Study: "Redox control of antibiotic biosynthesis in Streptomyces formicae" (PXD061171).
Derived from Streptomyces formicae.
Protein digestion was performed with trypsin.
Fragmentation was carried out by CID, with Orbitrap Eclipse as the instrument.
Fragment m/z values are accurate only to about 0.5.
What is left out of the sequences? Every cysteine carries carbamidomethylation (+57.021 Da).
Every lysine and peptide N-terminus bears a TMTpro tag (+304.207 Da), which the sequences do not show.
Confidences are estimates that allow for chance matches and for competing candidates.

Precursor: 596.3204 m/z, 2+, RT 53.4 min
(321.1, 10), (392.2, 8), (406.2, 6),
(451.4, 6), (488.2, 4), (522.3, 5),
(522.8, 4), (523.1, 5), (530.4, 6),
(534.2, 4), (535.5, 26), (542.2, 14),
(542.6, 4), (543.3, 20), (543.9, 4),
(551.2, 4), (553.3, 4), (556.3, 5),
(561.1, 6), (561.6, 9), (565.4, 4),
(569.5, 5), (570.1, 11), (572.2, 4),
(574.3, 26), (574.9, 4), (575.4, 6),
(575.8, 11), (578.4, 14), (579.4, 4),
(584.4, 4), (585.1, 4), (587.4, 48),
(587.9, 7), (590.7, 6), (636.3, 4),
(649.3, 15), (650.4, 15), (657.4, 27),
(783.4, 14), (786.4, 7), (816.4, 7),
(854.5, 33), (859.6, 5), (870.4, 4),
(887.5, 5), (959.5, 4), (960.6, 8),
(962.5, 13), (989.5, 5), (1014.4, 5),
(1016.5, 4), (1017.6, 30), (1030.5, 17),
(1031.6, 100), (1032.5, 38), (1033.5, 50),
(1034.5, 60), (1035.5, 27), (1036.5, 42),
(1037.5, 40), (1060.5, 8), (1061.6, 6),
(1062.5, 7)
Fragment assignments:
y2-NH3+	321.1
y3-NH3+	392.2
b1+	406.2
b2+	535.5
y4+	556.3
precursor-H2O++	587.4
b3+	636.3
y5+	657.4
b4+	783.4
y6+	786.4
b5+	854.5
b6+	1017.6
Top candidate: TETFAYR (prob. 99%)
Formula: C48[13C]7H83N11[15N]2O16
Precursor error: +0.5 ppm
Cleavages seen: 6 of 6
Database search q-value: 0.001
Organism: Streptomyces formicae
Precursor neutral mass: 1190.626 Da
Order not fixed by the main ion series: none